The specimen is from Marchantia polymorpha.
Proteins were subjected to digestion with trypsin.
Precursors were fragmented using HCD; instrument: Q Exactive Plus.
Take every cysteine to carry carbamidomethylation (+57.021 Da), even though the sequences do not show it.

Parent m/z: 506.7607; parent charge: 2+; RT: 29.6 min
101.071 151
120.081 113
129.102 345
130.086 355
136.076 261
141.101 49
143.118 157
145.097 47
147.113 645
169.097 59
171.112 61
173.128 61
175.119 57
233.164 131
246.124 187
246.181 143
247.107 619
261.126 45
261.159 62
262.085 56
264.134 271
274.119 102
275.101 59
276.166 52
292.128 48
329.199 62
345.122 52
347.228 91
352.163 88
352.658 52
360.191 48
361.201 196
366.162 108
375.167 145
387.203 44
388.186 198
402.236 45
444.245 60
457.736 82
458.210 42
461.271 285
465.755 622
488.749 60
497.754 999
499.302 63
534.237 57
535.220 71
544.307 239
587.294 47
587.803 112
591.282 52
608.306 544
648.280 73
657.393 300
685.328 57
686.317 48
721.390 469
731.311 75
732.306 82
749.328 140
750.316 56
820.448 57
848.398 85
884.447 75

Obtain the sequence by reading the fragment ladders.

The precursor at m/z 506.7607, charge 2+, has a neutral mass of 1011.507 Da.

y series, read from the C-terminus, starting from water plus a proton (19.018):
y1 147.113: +128.095 = K
y2 246.181: +99.068 = V
y3 347.228: +101.047 = T
y4 461.271: +114.043 = N
y5 608.306: +147.035 = M(+15.99)
y6 721.390: +113.084 = L/I
y7 884.447: +163.057 = Y
Spacing between the final y ion and MH+: 128.07 = Q

Answer: the peptide is QYLM[Oxidation]NTVK, with calculated mass 1011.506 Da. Note that the steps do not separate L from I.

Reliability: 0.99
Peak assignments: 497.754 is p-H2O^2, 147.113 is y1, 608.306 is y5, 721.390 is y6, 130.086 is y1-NH3, 129.102 is y1-H2O, 657.393 is y6-CH4SO, 461.271 is y4, 264.134 is a2, 136.076 is imm. Y, 544.307 is y5-CH4SO, 388.186 is b3-NH3, 361.201 is y6^2, 101.071 is a1, 375.167 is int. LM[Oxidation]N, 246.181 is y2, 749.328 is b6-H2O, 274.119 is b2-H2O, 347.228 is y3, 848.398 is b7-H2O, 884.447 is y7, 648.280 is b5-H2O, 535.220 is b4-NH3, 329.199 is y6-CH4SO^2, 444.245 is y4-NH3, 275.101 is b2-NH3, 534.237 is b4-H2O, 262.085 is int. M[Oxidation]N, 750.316 is b6-NH3, 591.282 is y5-NH3, 292.128 is b2, 261.126 is int. LM[Oxidation], 387.203 is b3-H2O